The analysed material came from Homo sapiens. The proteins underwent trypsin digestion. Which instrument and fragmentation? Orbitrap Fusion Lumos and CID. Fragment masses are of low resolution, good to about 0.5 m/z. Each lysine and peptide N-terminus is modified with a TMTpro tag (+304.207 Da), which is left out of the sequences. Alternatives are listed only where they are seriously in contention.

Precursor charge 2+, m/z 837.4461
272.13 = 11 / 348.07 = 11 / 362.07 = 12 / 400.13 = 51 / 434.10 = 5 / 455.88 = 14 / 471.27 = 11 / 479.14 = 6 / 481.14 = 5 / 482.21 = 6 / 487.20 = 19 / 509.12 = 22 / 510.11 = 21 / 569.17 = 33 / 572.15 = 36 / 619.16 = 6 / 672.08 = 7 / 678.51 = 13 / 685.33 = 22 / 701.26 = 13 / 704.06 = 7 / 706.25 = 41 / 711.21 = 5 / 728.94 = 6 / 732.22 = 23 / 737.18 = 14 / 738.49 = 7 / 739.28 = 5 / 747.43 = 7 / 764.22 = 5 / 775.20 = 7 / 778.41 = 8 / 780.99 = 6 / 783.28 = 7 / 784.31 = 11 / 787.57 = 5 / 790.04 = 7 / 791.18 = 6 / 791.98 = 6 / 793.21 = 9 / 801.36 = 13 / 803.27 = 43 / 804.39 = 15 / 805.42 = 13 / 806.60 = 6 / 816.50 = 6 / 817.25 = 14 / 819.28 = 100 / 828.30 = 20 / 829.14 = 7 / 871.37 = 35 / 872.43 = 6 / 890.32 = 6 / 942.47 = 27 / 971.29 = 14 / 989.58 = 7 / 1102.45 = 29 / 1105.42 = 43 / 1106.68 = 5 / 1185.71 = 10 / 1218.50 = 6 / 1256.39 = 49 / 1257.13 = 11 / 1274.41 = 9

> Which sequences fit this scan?
C[+47.9847]LYASVLTAQPR (very likely)

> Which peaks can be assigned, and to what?
272.13: y2, 400.13: y3, 471.27: y4, 569.17: b2, 572.15: y5, 685.33: y6, 732.22: b3, 775.20: a4, 784.31: y7, 803.27: b4, 804.39: b4 M+1, 828.30: precursor-H2O++, 871.37: y8, 890.32: b5, 942.47: y9, 971.29: b6-H2O, 1102.45: b7, 1105.42: y10, 1218.50: y11, 1274.41: b9